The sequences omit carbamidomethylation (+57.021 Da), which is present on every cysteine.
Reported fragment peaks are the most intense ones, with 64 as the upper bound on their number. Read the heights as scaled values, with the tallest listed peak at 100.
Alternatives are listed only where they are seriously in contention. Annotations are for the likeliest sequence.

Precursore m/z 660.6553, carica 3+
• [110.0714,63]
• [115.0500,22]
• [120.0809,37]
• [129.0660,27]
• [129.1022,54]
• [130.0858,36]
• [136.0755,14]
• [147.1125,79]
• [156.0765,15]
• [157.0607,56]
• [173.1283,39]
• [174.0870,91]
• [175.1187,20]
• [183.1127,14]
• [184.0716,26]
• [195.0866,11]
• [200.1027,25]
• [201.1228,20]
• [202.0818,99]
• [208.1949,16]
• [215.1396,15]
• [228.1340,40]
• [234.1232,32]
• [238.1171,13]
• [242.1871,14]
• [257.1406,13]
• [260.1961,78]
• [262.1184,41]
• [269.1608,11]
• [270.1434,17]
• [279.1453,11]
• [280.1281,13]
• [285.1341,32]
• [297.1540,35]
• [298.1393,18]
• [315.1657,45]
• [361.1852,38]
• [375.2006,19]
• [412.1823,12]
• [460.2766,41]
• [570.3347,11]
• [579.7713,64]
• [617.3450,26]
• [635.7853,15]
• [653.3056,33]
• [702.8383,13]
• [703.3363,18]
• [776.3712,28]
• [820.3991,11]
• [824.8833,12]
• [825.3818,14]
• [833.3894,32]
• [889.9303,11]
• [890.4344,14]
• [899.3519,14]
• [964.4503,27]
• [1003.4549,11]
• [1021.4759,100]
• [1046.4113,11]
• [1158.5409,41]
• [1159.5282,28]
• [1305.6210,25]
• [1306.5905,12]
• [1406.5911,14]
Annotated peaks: y1 +K = 147.11; y2 +I = 260.20; y4 +AE = 460.28; y8 = 820.40; y10 +GS = 964.45; y11 +G = 1021.48; y12 +H = 1158.54; y12++ = 579.77; y13 +F = 1305.62; y13++ = 653.31; y14++ +V = 702.84; y15++ +F = 776.37; y16++ +N = 833.39; y17++ +L = 889.93; b2 +NS = 202.08; b3 +L = 315.17; b14++ = 703.34; y1-H2O = 129.10; y1-NH3 = 130.09; y2-H2O = 242.19; y5-H2O++ = 279.15; y11-H2O = 1003.45; y16-NH3++ = 824.88; b2-H2O = 184.07; b3-H2O = 297.15; b3-NH3 = 298.14; b4-NH3 = 412.18; a2 = 174.09; GG internal = 115.05; SL-CO internal = 173.13; SL-H2O internal = 183.11; HG internal = 195.09; SL internal = 201.12; LN internal = 228.13; NF-CO internal = 234.12; FH-CO internal = 257.14; NF internal = 262.12; FH internal = 285.13; NFV internal = 361.19; LNF internal = 375.20; Imm-H = 110.07; Imm-F = 120.08; y16-NH3++ M+1 = 825.38; y17++ M+1 = 890.43
First choice: NSLNFVFHGGSGSTDAEIK (firm)
Mods: none | Formula: C86H130N24O30 | Calculated monoisotopic mass: 1978.9385 Da | Matched intensity: 80% | Observed mass: 1978.944 Da | Peptide ends: one end was not made by the enzyme | Stretches of unproven order: N1-S2, G10-S11, G12-T14, A16-E17

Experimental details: Digestion protease: trypsin. Mass spectrometer Q Exactive, fragmentation HCD.